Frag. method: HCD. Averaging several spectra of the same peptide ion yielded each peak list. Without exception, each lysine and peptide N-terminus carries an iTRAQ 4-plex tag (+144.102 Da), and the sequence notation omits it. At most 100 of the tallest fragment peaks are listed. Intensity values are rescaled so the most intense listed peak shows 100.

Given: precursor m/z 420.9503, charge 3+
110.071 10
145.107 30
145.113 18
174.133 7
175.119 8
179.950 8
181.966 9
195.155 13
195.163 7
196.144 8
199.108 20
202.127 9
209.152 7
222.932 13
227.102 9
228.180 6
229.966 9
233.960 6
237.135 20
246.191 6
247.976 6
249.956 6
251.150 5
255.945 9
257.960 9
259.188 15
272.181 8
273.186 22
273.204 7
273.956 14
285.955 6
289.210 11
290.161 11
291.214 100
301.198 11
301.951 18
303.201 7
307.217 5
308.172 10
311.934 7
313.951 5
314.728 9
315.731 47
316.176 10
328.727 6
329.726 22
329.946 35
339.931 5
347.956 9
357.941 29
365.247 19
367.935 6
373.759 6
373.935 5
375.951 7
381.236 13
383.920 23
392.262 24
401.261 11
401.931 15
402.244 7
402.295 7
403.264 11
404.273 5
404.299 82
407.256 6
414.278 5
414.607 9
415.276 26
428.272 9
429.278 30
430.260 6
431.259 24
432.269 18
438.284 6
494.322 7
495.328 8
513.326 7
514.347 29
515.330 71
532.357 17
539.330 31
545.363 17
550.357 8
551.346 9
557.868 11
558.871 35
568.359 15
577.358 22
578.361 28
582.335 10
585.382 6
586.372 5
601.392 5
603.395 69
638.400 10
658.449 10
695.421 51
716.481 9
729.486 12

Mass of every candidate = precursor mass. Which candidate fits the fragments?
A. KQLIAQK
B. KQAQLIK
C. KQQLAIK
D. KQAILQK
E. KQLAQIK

E, which is KQLAQIK. Matched b and y ions: 8 for A, 8 for B, 7 for C, 8 for D and 12 for E.

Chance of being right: 0.99
Peak annotations: 145.107: cleaved tag, 273.186: b(2)++, 273.204: y(1)-H2O, 291.214: y(1), 329.726: b(3)++, 365.247: b(4)++, 404.299: y(2), 415.276: precursor-NH3+++, 429.278: b(5)++, 514.347: y(3)-H2O, 515.330: y(3)-NH3, 532.357: y(3), 545.363: b(2), 585.382: y(4)-H2O, 586.372: y(4)-NH3, 603.395: y(4), 658.449: b(3), 716.481: y(5), 729.486: b(4)